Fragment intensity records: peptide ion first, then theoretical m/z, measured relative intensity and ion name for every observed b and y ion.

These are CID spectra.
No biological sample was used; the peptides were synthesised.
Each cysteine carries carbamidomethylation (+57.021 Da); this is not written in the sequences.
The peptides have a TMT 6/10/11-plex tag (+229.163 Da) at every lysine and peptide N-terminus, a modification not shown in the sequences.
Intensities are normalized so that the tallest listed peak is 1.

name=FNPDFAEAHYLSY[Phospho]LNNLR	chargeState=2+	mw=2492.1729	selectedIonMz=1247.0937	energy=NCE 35
"Ion m/z","int","Ion"
"377.239","0.130","b1"
"402.246","0.030","y3"
"491.282","0.360","b2"
"516.289","0.060","y4"
"588.334","0.070","b3"
"618.295","0.020","y9²⁺"
"629.373","0.090","y5"
"686.824","0.070","y10²⁺"
"703.361","1.000","b4"
"711.338","0.030","b10²⁺"
"722.343","0.020","y11²⁺"
"767.880","0.040","b11²⁺"
"786.864","0.030","y12²⁺"
"822.383","0.070","y13²⁺"
"850.430","0.220","b5"
"872.403","0.100","y6"
"895.917","0.070","y14²⁺"
"921.467","0.240","b6"
"932.911","0.040","b13²⁺"
"953.430","0.090","y15²⁺"
"959.435","0.240","y7"
"989.453","0.050","b14²⁺"
"1001.957","0.090","y16²⁺"
"1046.474","0.100","b15²⁺"
"1050.509","0.620","b7"
"1058.978","0.100","y17²⁺"
"1072.519","0.280","y8"
"1103.496","0.190","b16²⁺"
"1121.547","0.440","b8"
"1160.038","0.150","b17²⁺"
"1235.582","0.130","y9"
"1258.605","0.180","b9"
"1372.641","0.240","y10"
"1421.669","0.230","b10"
"1443.678","0.280","y11"
"1534.753","0.220","b11"
"1572.721","0.050","y12"
"1621.785","0.040","b12"
"1643.758","0.100","y13"
"1790.826","0.500","y14"
"1864.814","0.020","b13"
"1905.853","0.130","y15"
"1977.899","0.020","b14"

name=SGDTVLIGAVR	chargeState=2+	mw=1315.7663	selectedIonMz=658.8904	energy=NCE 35
"Ion m/z","int","Ion"
"274.187","0.010","y2"
"317.202","0.040","b1"
"345.224","0.030","y3"
"374.224","0.030","b2"
"402.246","0.160","y4"
"489.251","0.980","b3"
"515.330","0.080","y5"
"590.298","0.080","b4"
"628.414","0.120","y6"
"689.367","0.180","b5"
"727.482","0.040","y7"
"802.451","0.310","b6"
"828.530","1.000","y8"
"915.535","0.210","b7"
"943.557","0.040","y9"
"972.556","0.080","b8"
"1000.579","0.120","y10"
"1043.593","0.200","b9"
"1142.662","0.180","b10"

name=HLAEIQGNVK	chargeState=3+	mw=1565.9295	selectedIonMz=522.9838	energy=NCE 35
"Ion m/z","int","Ion"
"276.179","0.020","b3²⁺"
"295.197","0.010","y3²⁺"
"340.700","0.140","b4²⁺"
"367.229","0.010","b1"
"376.276","0.660","y1"
"387.737","0.120","y5²⁺"
"397.242","0.210","b5²⁺"
"444.279","0.060","y6²⁺"
"461.271","0.650","b6²⁺"
"475.344","0.160","y2"
"480.313","0.040","b2"
"489.782","0.230","b7²⁺"
"508.801","0.010","y7²⁺"
"546.804","0.410","b8²⁺"
"551.350","0.050","b3"
"589.387","0.140","y3"
"596.338","1.000","b9²⁺"
"646.409","0.460","y4"
"680.393","0.180","b4"
"774.467","0.080","y5"
"793.477","0.160","b5"
"921.536","0.020","b6"
"978.557","0.010","b7"

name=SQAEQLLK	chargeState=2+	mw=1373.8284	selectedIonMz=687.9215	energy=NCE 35
"Ion m/z","int","Ion"
"317.202","0.230","b1"
"376.276","1.000","y1"
"445.261","0.420","b2"
"489.360","0.730","y2"
"516.298","0.350","b3"
"602.444","0.460","y3"
"645.341","0.770","b4"
"730.502","0.580","y4"
"773.399","0.680","b5"
"859.545","0.450","y5"
"886.483","0.840","b6"
"930.582","0.530","y6"
"999.567","0.920","b7"
"1058.641","0.240","y7"

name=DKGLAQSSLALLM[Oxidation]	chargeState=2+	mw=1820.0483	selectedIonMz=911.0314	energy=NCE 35
"Ion m/z","int","Ion"
"279.137","0.010","y2"
"345.197","0.050","b1"
"392.221","0.010","y3"
"536.332","0.020","b6²⁺"
"579.848","0.020","b7²⁺"
"623.364","0.070","b8²⁺"
"663.375","0.010","y6"
"679.906","0.120","b9²⁺"
"702.455","0.020","b2"
"715.424","0.800","b10²⁺"
"750.407","0.010","y7"
"759.477","0.010","b3"
"771.966","1.000","b11²⁺"
"828.508","0.600","b12²⁺"
"872.561","0.040","b4"
"878.465","0.630","y8"
"943.598","0.020","b5"
"1071.656","0.030","b6"
"1158.688","0.020","b7"
"1245.720","0.010","b8"
"1358.804","0.040","b9"
"1429.842","0.050","b10"
"1476.866","0.030","y12"
"1542.926","0.030","b11"

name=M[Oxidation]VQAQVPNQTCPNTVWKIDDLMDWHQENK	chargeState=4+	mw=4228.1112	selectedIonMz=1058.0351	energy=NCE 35
"Ion m/z","int","Ion"
"376.276","0.258","y1"
"377.206","0.091","b1"
"442.743","0.091","y5²⁺"
"476.274","0.076","b2"
"477.241","0.045","y9³⁺"
"490.319","0.167","y2"
"515.584","0.030","y10³⁺"
"535.783","0.303","y6²⁺"
"553.926","0.015","y11³⁺"
"591.621","0.030","y12³⁺"
"593.296","0.045","y7²⁺"
"604.333","0.151","b3"
"619.361","0.242","y3"
"658.816","0.106","y8²⁺"
"675.370","0.121","b4"
"710.707","0.061","y13³⁺"
"715.358","0.303","y9²⁺"
"747.420","0.455","y4"
"772.872","0.212","y10²⁺"
"803.428","0.439","b5"
"805.756","0.136","y15³⁺"
"830.385","0.151","y11²⁺"
"839.438","0.333","y16³⁺"
"877.453","0.076","y17³⁺"
"884.479","0.364","y5"
"886.927","0.227","y12²⁺"
"902.497","1.000","b6"
"909.804","0.197","y18³⁺"
"963.147","0.273","y19³⁺"
"996.830","0.182","y20³⁺"
"999.549","0.212","b7"
"1039.516","0.242","y21³⁺"
"1065.556","0.076","y13²⁺"
"1070.558","0.242","y6"
"1077.530","0.091","y22³⁺"
"1109.881","0.924","y23³⁺"
"1113.592","0.106","b8"
"1142.904","0.212","y24³⁺"
"1158.596","0.379","y14²⁺"
"1161.573","0.182","b25³⁺"
"1185.585","0.258","y7"
"1204.260","0.242","b26³⁺"
"1208.130","0.106","y15²⁺"
"1209.269","0.151","y26³⁺"
"1229.143","0.106","b17²⁺"
"1241.651","0.136","b9"
"1247.274","0.212","b27³⁺"
"1251.955","0.076","y27³⁺"
"1258.654","0.167","y16²⁺"
"1284.978","0.076","y28³⁺"
"1285.685","0.212","b18²⁺"
"1315.676","0.212","y17²⁺"
"1316.625","0.106","y8"
"1342.699","0.227","b10"
"1364.202","0.424","y18²⁺"
"1400.712","0.182","b20²⁺"
"1429.710","0.121","y9"
"1444.217","0.182","y19²⁺"
"1457.254","0.061","b21²⁺"
"1494.741","0.227","y20²⁺"
"1502.729","0.076","b11"
"1522.774","0.091","b22²⁺"
"1544.736","0.121","y10"
"1558.770","0.045","y21²⁺"
"1580.287","0.288","b23²⁺"
"1599.782","0.030","b12"
"1615.792","0.045","y22²⁺"
"1659.763","0.076","y11"
"1664.318","0.364","y23²⁺"
"1673.327","0.045","b24²⁺"
"1713.825","0.030","b13"
"1741.857","0.030","b25²⁺"
"1772.848","0.045","y12"
"1913.941","0.015","b15"

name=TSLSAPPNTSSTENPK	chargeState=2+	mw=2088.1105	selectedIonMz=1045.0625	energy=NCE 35
"Ion m/z","int","Ion"
"331.218","0.030","b1"
"376.276","0.050","y1"
"418.250","0.100","b2"
"473.328","0.240","y2"
"531.334","0.150","b3"
"587.371","0.100","y3"
"618.366","0.450","b4"
"689.403","0.630","b5"
"700.865","0.200","y11²⁺"
"716.414","0.040","y4"
"786.456","0.030","b6"
"817.462","0.040","y5"
"904.494","0.070","y6"
"991.526","0.090","y7"
"997.552","0.040","b8"
"1092.573","0.050","y8"
"1098.599","0.020","b9"
"1185.631","0.020","b10"
"1206.616","0.050","y9"
"1272.663","0.010","b11"
"1303.669","0.100","y10"
"1373.711","0.010","b12"
"1400.722","1.000","y11"
"1471.759","0.100","y12"
"1502.754","0.080","b13"
"1558.791","0.090","y13"
"1616.797","0.120","b14"
"1671.875","0.020","y14"
"1758.907","0.010","y15"

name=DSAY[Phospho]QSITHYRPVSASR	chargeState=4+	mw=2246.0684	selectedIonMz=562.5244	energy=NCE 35
"Ion m/z","int","Ion"
"175.119","0.030","y1"
"262.151","0.020","y2"
"308.674","0.030","y6²⁺"
"333.188","0.010","y3"
"345.197","0.060","b1"
"358.193","0.090","y9³⁺"
"386.725","0.040","y7²⁺"
"391.876","0.150","y10³⁺"
"420.220","0.050","y4"
"429.570","0.140","y11³⁺"
"432.229","0.070","b2"
"458.581","0.090","y12³⁺"
"468.257","0.290","y8²⁺"
"501.267","0.060","y13³⁺"
"503.266","0.380","b3"
"519.289","0.140","y5"
"536.786","0.470","y9²⁺"
"544.585","0.370","b11³⁺"
"576.936","0.040","b12³⁺"
"582.277","0.060","y14³⁺"
"587.310","1.000","y10²⁺"
"605.956","0.020","y15³⁺"
"609.959","0.030","b13³⁺"
"616.341","0.110","y6"
"634.967","0.100","y16³⁺"
"638.970","0.030","b14³⁺"
"643.852","0.310","y11²⁺"
"656.792","0.050","b9²⁺"
"662.649","0.050","b15³⁺"
"687.368","0.660","y12²⁺"
"691.660","0.090","b16³⁺"
"738.324","0.020","b10²⁺"
"746.296","0.210","b4"
"751.397","0.190","y13²⁺"
"772.442","0.010","y7"
"816.374","0.040","b11²⁺"
"864.901","0.020","b12²⁺"
"872.912","0.010","y14²⁺"
"874.355","0.090","b5"
"951.947","0.010","y16²⁺"
"961.387","0.050","b6"